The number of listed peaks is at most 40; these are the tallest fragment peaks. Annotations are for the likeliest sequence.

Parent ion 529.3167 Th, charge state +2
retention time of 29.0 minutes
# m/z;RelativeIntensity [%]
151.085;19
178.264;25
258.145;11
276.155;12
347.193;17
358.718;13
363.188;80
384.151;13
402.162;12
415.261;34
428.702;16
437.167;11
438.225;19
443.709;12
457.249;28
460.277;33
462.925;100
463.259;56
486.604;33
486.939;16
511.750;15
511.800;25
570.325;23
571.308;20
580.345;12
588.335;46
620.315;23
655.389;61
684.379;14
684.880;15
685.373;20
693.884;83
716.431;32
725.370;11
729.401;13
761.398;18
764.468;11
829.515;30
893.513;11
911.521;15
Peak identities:
mz,ion
276.155,y2 +EK
347.193,y3 +A
460.277,y4 +L
588.335,y5 +Q
716.431,y6 +K
358.718,y6^2
829.515,y7 +L
415.261,y7^2
911.521,b8
258.145,y2-H2O
570.325,y5-H2O
571.308,y5-NH3
580.345,b5-H2O
764.468,b7-H2O
893.513,b8-H2O
Top candidate: EVLKQLAEK 99%
Modifications: none | Mass error: +0.9 ppm | Intensity explained: 30% | From protein: Stathmin (STMN1, P16949) | Order not fixed by the main ion series: E1-V2

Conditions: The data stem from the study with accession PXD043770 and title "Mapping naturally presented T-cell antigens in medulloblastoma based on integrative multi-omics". Species of origin: Homo sapiens. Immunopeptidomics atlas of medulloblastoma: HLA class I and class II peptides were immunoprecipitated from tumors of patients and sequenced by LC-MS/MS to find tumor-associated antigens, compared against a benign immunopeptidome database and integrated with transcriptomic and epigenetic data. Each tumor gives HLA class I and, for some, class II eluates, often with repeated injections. Conditions of this sample: material: brain tumor tissue; clinical group: medulloblastoma; extract: HLA class I immunoprecipitation (W6/32). The peptides were analyzed without enzymatic digestion. Acquired on Orbitrap Fusion Lumos with CID.